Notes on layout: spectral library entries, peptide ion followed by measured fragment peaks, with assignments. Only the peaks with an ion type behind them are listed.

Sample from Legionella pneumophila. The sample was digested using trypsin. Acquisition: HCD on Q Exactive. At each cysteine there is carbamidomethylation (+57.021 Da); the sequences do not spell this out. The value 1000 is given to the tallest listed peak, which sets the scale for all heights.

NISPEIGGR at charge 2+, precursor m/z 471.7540
1) [102.0554,14] Imm-E
2) [157.0972,31] int SP-CO
3) [158.0924,11] y_1-NH3
4) [171.1128,13] int IG
5) [173.1285,11] int IS-CO
6) [175.1190,46] y_1
7) [183.1128,130] int IS-H2O
8) [185.0920,41] int SP
9) [200.1393,939] a_2
10) [201.1233,24] int IS
11) [211.1077,74] b_2-NH3
12) [227.1025,40] int PE
13) [228.1342,383] b_2
14) [272.1349,11] y_3-NH3
15) [289.1616,83] y_3
16) [297.1556,16] b_3-H2O
17) [298.1396,37] b_3-NH3
18) [314.1343,34] int SPE
19) [314.6740,135] y_6^2+
20) [315.1660,85] b_3
21) [358.1902,46] y_7^2+
22) [385.2190,16] y_4-NH3
23) [402.2456,160] y_4
24) [427.2182,13] int ISPE
25) [513.2779,12] y_5-H2O
26) [531.2883,83] y_5
27) [611.3143,18] y_6-NH3
28) [628.3411,628] y_6
29) [697.3627,42] y_7-H2O
30) [698.3479,17] y_7-NH3
31) [715.3733,1000] y_7
Match probability: 99%

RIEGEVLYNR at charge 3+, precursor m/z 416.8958
1) [102.0555,100] Imm-E
2) [112.0874,28] Imm-R-NH3
3) [136.0760,368] Imm-Y
4) [157.1087,30] y_1-H2O
5) [159.0767,23] int EG-CO
6) [175.1192,229] y_1
7) [185.1651,50] int VL-CO
8) [187.0716,50] int EG
9) [201.1238,143] int EV-CO
10) [213.1600,27] int VL
11) [229.1187,33] int EV
12) [270.1928,45] b_2
13) [272.1356,82] y_2-NH3
14) [278.1137,25] int YN
15) [283.1584,29] y_4^2+
16) [289.1622,170] y_2
17) [399.2356,111] b_3
18) [435.1988,63] y_3-NH3
19) [452.2260,872] y_3
20) [456.2572,150] b_4
21) [557.3052,183] a_5
22) [565.3102,581] y_4
23) [585.3002,1000] b_5
24) [656.3741,186] a_6
25) [664.3796,81] y_5
26) [666.3583,24] b_6-H2O
27) [684.3688,452] b_6
28) [769.4576,30] a_7
29) [797.4532,46] b_7
Match probability: 99%

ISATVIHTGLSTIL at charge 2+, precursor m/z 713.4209
1) [110.0716,143] Imm-H
2) [132.1020,295] y_1
3) [173.1284,497] a_2
4) [183.1128,376] b_2-H2O
5) [201.1233,803] b_2
6) [245.1858,635] y_2
7) [254.1497,471] b_3-H2O
8) [272.1602,182] b_3
9) [355.1972,188] b_4-H2O
10) [359.1921,122] int SATV
11) [373.2075,143] b_4
12) [454.2659,172] b_5-H2O
13) [472.2763,173] b_5
14) [531.8015,89] b_11-H2O^2+
15) [582.3241,154] b_12-H2O^2+
16) [591.3256,80] b_12^2+
17) [722.4199,268] b_7
18) [805.4577,108] b_8-H2O
19) [823.4678,298] b_8
20) [841.4781,164] y_8
21) [862.4780,92] b_9-H2O
22) [880.4881,395] b_9
23) [954.5630,152] y_9
24) [993.5724,547] b_10
25) [1062.5942,283] b_11-H2O
26) [1080.6033,153] b_11
27) [1154.6764,101] y_11
28) [1163.6420,1000] b_12-H2O
29) [1181.6515,321] b_12
30) [1225.7142,117] y_12
31) [1276.7273,96] b_13-H2O
32) [1294.7393,81] b_13
33) [1312.7458,118] y_13
Match probability: 99%

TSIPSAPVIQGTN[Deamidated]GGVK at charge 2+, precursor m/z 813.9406
1) [129.1024,55] y_1-H2O
2) [147.1127,77] y_1
3) [171.0763,106] b_2-H2O
4) [189.0869,159] b_2
5) [238.1185,355] int PSA-H2O
6) [256.1290,302] int PSA
7) [284.1602,289] b_3-H2O
8) [360.2237,142] y_4
9) [452.2500,80] int PSAPV
10) [475.2509,105] y_5
11) [535.7956,289] y_11^2+
12) [539.2821,115] b_6-H2O
13) [565.3339,70] int PSAPVI
14) [571.3139,157] y_12^2+
15) [633.3201,252] y_7
16) [663.3567,729] y_14^2+
17) [719.8984,66] y_15^2+
18) [744.3516,89] y_8-NH3
19) [761.3788,172] y_8
20) [874.4627,207] y_9
21) [973.5305,60] y_10
22) [1052.5735,53] y_11-H2O
23) [1070.5835,1000] y_11
24) [1141.6210,124] y_12
25) [1228.6523,150] y_13
26) [1325.7058,472] y_14
Match probability: 99%